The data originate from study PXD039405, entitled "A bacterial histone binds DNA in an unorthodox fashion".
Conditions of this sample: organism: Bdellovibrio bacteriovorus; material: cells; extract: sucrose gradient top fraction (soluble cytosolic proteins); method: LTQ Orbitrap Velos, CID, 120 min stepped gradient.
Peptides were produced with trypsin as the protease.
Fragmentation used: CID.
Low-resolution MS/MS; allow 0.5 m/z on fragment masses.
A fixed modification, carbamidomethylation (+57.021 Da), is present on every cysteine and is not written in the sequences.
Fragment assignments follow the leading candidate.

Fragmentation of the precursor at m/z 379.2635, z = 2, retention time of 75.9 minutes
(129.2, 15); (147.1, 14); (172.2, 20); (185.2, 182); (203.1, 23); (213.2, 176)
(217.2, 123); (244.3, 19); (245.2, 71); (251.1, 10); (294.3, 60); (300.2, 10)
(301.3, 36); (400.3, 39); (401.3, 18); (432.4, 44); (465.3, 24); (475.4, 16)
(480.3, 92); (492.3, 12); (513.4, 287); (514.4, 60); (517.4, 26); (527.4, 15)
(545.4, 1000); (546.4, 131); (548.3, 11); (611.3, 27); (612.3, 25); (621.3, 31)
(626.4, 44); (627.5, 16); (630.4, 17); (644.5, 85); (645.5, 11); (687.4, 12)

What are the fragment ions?
y1 +K 147.1
y4 +TLA 432.4
y5 +L 545.4
y6 +V 644.5
b2 +IV 213.2
b6 611.3
y6-H2O 626.4
a2 185.2
y5 iso1 546.4
y6 iso1 645.5

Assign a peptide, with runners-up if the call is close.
{"IVLTLAK": "95%"}

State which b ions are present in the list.
b2 and b6.

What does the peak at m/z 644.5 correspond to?
m/z 644.5 is assigned as y6, that is, the last 6 residues (VLTLAK), charge 1+.

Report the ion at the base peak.
Assignment for m/z 545.4: y5, i.e. the last 5 residues (LTLAK), charge 1+.